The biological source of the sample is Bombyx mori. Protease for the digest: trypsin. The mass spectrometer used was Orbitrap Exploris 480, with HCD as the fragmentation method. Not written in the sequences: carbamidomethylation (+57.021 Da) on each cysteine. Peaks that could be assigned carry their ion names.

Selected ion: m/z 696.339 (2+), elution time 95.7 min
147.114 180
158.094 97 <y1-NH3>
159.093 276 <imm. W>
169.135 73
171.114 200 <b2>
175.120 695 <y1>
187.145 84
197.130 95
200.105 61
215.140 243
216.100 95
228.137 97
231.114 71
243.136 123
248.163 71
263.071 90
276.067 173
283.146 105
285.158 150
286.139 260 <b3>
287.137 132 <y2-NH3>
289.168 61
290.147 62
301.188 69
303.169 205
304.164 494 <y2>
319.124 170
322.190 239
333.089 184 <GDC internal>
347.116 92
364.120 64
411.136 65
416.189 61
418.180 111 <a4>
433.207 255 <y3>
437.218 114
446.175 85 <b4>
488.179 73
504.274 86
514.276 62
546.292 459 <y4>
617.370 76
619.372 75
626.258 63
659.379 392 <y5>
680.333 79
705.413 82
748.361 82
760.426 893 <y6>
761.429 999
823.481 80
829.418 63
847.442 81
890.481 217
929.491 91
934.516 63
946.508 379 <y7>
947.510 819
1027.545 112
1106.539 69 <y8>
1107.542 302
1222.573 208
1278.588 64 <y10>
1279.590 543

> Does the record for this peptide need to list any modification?
No modifications to list.

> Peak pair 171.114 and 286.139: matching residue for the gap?
The observed gap, 115.025, agrees with the residue mass of aspartate (D), 115.027.

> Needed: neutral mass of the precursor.
Result 1390.663 Da; calc: (m/z − 1.00728) × 2.

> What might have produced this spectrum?
LGDCWTILEER - firm

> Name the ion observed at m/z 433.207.
The annotation at m/z 433.207 is y3, which stands for the last 3 residues (EER), charge 1+.

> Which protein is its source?
Similar to amino acid transporter (os, G1UH29), residues 89 to 99.